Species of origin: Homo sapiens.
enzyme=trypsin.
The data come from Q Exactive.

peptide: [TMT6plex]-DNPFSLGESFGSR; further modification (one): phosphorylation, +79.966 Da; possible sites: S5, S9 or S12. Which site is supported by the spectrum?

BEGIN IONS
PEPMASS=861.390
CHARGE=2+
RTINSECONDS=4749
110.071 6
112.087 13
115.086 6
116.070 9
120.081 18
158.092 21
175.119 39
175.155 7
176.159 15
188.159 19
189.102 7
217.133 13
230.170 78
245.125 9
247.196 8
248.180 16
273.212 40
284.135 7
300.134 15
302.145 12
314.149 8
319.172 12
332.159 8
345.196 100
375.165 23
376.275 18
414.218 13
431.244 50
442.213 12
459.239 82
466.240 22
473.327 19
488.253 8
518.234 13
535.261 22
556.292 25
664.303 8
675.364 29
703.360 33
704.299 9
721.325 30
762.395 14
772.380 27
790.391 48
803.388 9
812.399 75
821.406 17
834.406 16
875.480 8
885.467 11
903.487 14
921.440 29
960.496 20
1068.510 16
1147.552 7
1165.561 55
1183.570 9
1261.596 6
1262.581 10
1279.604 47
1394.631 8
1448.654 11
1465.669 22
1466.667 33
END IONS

The peptide is [TMT6plex]-DNPFSLGES[Phospho]FGSR, with the modification on S9. The site that agrees with y3 at 319.172 and y4 at 466.240 is S9 and not S12. Evidence: b5 at 790.391 and b7 at 960.496. Fits S9. Does not fit S5.

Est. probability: 0.99
Marked peaks:
- b1, 345.196
- b2, 459.239
- cleaved tag, 230.170
- parent-98^2, 812.399
- y11-98, 1165.561
- a2, 431.244
- b5, 790.391
- y12-98, 1279.604
- y1, 175.119
- b4, 703.360
- y7-98, 721.325
- a4, 675.364
- y9-98, 921.440
- b5-18, 772.380
- b3, 556.292
- y4, 466.240
- y5-98, 535.261
- y1-17, 158.092
- b7, 960.496
- imm(F), 120.081
- y10-98, 1068.510
- y8-98, 834.406
- a5, 762.395
- imm(R-17), 112.087
- b2-17, 442.213
- y3, 319.172
- y3-17, 302.145
- b6-18, 885.467
- y2-17, 245.125
- internal PFS, 332.159
- internal PFS-18, 314.149
- y6-98, 664.303